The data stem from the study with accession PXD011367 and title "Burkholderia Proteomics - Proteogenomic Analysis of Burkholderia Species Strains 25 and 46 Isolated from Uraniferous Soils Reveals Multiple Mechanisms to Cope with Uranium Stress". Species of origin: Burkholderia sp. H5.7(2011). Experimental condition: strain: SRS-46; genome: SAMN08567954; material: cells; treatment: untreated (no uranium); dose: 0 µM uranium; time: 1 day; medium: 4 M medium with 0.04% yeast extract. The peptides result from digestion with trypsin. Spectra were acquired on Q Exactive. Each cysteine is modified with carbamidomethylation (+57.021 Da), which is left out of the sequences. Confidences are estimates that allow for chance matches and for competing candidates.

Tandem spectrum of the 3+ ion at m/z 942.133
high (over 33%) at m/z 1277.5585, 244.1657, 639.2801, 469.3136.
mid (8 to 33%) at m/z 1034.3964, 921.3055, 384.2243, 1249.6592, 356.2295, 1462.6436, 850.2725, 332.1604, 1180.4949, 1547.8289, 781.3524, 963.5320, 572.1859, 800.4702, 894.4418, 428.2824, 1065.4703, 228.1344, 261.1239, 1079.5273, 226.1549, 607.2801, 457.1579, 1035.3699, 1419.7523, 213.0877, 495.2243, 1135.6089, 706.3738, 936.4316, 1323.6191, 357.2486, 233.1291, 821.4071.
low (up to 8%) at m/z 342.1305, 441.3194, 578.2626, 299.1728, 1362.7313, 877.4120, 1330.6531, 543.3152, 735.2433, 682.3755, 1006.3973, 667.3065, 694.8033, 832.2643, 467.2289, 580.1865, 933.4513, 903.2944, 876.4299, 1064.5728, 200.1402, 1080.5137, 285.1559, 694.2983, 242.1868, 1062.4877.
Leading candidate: LKGAVPYAYTANLGQPDEDDYDAIPK
Confidence in the match: 99%
Also possible: none found
Mods: none | Chemical formula: C127H190N30O43 | Monoisotopic mass: 2823.3603 Da | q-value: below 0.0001 | Neutral mass: 2823.377 Da | Order not fixed by the main ion series: L1-K2, G3-V5, P6-A8, P25-K26
Peak identities: int NL-CO (200.1402), int PD (213.0877), b5-H2O^2 (226.1549), int NL (228.1344), int PY-CO (233.1291), b2 (242.1868), y2 (244.1657), int PY (261.1239), int NLG (285.1559), int ANL (299.1728), int PYA (332.1604), int PDE (342.1305), int KGAV (356.2295), y3 (357.2486), y4 (428.2824), a5 (441.3194), int PDED (457.1579), b5 (469.3136), int PYAY (495.2243), y5 (543.3152), int PDEDD (572.1859), y11^2 (639.2801), int PYAYTA (667.3065), y12-H2O^2 (694.2983), y12-NH3^2 (694.8033), y6 (706.3738), int PDEDDY (735.2433), b8 (800.4702), y7 (821.4071), y8 (936.4316), b9 (963.5320), b10 (1064.5728), y9 (1065.4703), b11 (1135.6089), y10 (1180.4949), b12 (1249.6592), y11 (1277.5585), b25-H2O^2 (1330.6531), b13 (1362.7313), b14 (1419.7523), y13 (1462.6436), b15 (1547.8289)